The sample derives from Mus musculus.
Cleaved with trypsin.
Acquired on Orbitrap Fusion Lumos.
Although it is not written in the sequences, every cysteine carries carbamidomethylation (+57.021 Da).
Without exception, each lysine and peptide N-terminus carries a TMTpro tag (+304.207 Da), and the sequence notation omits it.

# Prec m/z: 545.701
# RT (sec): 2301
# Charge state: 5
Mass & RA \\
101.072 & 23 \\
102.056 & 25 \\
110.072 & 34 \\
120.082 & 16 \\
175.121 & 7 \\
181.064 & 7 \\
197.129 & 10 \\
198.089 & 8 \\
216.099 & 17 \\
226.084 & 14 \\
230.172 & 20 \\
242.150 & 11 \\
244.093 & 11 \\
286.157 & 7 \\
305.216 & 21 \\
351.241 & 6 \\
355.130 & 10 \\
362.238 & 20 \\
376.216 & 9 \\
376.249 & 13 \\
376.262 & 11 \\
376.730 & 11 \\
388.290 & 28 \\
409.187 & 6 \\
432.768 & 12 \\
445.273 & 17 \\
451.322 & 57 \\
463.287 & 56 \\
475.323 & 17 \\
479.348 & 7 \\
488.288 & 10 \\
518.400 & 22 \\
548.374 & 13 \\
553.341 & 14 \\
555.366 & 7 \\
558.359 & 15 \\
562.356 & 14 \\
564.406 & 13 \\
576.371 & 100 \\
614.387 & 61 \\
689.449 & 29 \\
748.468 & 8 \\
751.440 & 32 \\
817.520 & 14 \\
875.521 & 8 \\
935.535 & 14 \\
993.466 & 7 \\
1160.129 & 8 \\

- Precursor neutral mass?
  The value is 2723.469 Da, the product of (m/z − 1.00728) and 5.

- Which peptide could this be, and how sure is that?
  ASLLQNESTNEQLQIHYK, probable, 90%

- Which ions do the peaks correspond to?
  576.371 b3, 614.387 y2, 451.322 y1, 463.287 b2, 110.072 imm. H, 751.440 y3, 689.449 b4, 102.056 imm. E, 101.072 imm. Q, 305.216 cleaved tag, 445.273 b2-18, 216.099 TN internal, 558.359 b3-18, 553.341 y6(2+), 226.084 NE-18 internal, 817.520 b5, 376.249 b1, 548.374 a3, 432.768 y4(2+), 244.093 NE internal, 242.150 LQ internal, 488.288 y5-17(2+), 198.089 TN-18 internal

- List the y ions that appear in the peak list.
  y1, y2, y3, y4 and y6.

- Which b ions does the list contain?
  b1, b2, b3, b4 and b5.